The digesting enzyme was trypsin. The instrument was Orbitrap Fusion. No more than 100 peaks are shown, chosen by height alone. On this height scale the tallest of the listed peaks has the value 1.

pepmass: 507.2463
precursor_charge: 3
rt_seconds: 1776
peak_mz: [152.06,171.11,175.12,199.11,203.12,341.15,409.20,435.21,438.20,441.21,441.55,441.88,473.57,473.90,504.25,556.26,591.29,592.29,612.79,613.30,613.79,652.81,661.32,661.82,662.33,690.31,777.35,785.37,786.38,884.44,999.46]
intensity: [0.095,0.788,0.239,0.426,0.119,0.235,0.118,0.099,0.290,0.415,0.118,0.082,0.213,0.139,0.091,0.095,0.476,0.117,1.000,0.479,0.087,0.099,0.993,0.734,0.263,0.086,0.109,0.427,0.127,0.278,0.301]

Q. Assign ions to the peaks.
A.
m/z 175.12: y1
m/z 504.25: y4
m/z 591.29: y5
m/z 785.37: y7
m/z 884.44: y8
m/z 999.46: y9
m/z 612.79: y11++
m/z 661.32: y12++
m/z 441.21: y12+++
m/z 199.11: b2
m/z 652.81: y12-NH3++
m/z 171.11: a2
m/z 341.15: int PQD
m/z 438.20: int PPQD
m/z 441.55: y12+++ iso1
m/z 441.88: y12+++ iso2
m/z 592.29: y5 iso1
m/z 661.82: y12++ iso1
m/z 786.38: y7 iso1

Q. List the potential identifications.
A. TPPPQDVGHSNTNR (99%)